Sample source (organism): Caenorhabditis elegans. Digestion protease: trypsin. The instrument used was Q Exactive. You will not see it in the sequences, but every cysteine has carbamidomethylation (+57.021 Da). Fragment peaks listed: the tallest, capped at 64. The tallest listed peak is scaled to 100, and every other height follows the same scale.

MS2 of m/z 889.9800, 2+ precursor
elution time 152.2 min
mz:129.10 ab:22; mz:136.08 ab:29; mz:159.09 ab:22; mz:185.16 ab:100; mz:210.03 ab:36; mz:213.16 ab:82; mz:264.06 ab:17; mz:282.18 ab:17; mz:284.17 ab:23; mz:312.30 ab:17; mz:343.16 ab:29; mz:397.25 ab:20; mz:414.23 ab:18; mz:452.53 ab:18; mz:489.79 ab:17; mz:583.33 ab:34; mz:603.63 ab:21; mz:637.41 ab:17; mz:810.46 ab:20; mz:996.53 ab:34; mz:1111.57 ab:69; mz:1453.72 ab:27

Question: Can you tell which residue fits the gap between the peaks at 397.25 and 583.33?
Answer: A difference of 186.08 is observed; it matches tryptophan (W), residue mass 186.08.

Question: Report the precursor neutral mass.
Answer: Evaluating 2 × (m/z − 1.00728) gives 1777.945 Da.

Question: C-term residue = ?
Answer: K, lysine.

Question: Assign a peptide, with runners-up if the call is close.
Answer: VILDNIDWNLWLHK (0.99)

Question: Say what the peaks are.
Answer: 185.16 -> a(2)+, 213.16 -> b(2)+, 1111.57 -> y(8)+, 583.33 -> y(4)+, 996.53 -> y(7)+, 343.16 -> int. LDN, 1453.72 -> y(11)+, 284.17 -> y(2)+, 159.09 -> imm(W), 129.10 -> y(1)-H2O+, 397.25 -> y(3)+, 810.46 -> y(6)+

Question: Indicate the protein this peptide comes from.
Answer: Aminopeptidase ltah-1.1 (ltah-1.1, G5EFT4), residues 441 to 454.

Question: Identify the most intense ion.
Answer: That's a(2)+ at m/z 185.16, in other words the first 2 residues (VI), charge 1+, minus CO.

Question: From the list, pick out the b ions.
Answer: b2.

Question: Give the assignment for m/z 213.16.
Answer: m/z 213.16 is b(2)+: the first 2 residues (VI), charge 1+.